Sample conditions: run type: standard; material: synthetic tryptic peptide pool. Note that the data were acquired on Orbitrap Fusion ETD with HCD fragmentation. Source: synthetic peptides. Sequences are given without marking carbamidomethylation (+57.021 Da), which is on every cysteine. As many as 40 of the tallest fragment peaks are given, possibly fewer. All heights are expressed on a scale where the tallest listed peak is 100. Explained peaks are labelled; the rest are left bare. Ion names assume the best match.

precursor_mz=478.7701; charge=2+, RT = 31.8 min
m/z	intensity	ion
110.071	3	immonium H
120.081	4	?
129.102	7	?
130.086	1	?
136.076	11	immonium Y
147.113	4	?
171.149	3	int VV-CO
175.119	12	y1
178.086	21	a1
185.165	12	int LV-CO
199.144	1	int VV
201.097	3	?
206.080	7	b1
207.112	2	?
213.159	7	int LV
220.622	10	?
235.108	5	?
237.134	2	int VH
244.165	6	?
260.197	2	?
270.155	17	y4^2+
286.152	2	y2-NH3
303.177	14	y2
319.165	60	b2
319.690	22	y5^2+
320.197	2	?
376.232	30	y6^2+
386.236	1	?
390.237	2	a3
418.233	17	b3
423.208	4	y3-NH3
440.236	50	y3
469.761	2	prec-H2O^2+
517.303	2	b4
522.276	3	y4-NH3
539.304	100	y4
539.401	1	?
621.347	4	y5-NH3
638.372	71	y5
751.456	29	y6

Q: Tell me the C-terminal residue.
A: Arginine, R.

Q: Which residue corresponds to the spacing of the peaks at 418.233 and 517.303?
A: The gap comes to 99.070. The residue that fits is valine (V), residue mass 99.068.

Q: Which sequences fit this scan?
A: [+42.0106]-YLVVHQR
Reliability: 90%